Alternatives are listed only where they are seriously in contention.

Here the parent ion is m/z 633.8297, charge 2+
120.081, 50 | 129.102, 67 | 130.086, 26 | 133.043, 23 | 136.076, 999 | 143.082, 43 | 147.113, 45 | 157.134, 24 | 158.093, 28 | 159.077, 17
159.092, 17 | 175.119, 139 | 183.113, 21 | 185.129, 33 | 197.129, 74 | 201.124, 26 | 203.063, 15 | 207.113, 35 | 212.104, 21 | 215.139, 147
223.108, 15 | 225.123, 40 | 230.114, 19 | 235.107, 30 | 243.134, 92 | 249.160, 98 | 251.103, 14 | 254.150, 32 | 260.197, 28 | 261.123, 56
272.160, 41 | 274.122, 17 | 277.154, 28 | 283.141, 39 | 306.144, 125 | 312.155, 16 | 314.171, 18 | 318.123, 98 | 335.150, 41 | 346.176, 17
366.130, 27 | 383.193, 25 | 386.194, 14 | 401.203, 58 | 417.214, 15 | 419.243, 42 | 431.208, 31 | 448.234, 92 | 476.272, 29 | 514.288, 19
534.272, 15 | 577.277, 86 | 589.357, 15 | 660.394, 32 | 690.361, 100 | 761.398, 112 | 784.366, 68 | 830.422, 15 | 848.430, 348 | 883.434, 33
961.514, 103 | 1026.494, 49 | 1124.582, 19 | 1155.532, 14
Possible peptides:
* AAYLSAIEIC[Carbamidomethyl]R 0.99
Modifications: carbamidomethylation on C10
Formula: C55H91N15O17S
Precursor mass error: +0.8 ppm
Share of listed intensity explained: 78%
Cleavages seen: 9 of 10
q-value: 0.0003
Organism: Treponema denticola
Measured neutral mass: 1265.645 Da
Marked peaks: 133.04 -> immonium C(cam) | 136.08 -> immonium Y | 143.08 -> b2 | 157.13 -> int. AI-CO | 158.09 -> y1-NH3 | 159.08 -> int. SA | 175.12 -> y1 | 183.11 -> int. LS-H2O | 185.13 -> int. AI | 201.12 -> int. LS | 207.11 -> int. AY-CO | 215.14 -> int. IE-CO | 225.12 -> int. IE-H2O | 235.11 -> int. AY | 243.13 -> int. IE | 249.16 -> int. YL-CO | 254.15 -> int. LSA-H2O | 272.16 -> int. LSA | 274.12 -> int. IC[Carbamidomethyl] | 277.15 -> int. YL | 306.14 -> b3 | 314.17 -> int. AIE | 318.12 -> y2-NH3 | 335.15 -> y2 | 401.20 -> int. SAIE | 431.21 -> y3-NH3 | 448.23 -> y3 | 577.28 -> y4 | 690.36 -> y5 | 761.40 -> y6 | 830.42 -> y7-H2O | 848.43 -> y7 | 961.51 -> y8 | 1124.58 -> y9

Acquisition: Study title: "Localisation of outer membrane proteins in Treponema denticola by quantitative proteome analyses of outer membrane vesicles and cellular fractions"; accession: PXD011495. The material is from Treponema denticola ATCC 35405. Sample conditions: strain: ATCC 35405. The proteins underwent trypsin digestion. The instrument in this experiment was Q Exactive; ions were fragmented by HCD.